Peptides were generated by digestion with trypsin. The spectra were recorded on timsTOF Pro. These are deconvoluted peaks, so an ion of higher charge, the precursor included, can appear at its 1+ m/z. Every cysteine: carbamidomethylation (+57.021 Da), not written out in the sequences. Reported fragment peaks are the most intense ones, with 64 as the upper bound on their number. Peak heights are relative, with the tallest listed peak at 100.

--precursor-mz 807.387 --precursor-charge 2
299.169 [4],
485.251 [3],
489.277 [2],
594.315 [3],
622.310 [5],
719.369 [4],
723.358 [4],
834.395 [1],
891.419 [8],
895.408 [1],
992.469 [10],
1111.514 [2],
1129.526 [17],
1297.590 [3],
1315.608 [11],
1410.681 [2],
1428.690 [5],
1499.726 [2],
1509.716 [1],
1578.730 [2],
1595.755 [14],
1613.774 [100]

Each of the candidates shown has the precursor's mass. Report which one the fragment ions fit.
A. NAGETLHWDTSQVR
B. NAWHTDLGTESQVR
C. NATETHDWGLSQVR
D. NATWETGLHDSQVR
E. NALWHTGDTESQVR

E fits best. Ion matches (b and y): 4 for A, 5 for B, 3 for C, 3 for D and 14 for E.

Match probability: 99%
Peak identities: 1613.774 -> precursor | 1129.526 -> y10 | 1315.608 -> y11 | 992.469 -> y9 | 891.419 -> y8 | 1428.690 -> y12 | 622.310 -> b5 | 719.369 -> y6 | 723.358 -> b6 | 299.169 -> b3 | 1297.590 -> y11-H2O | 485.251 -> b4 | 594.315 -> a5 | 1111.514 -> y10-H2O | 1499.726 -> y13 | 489.277 -> y4 | 1410.681 -> y12-H2O | 895.408 -> b8 | 834.395 -> y7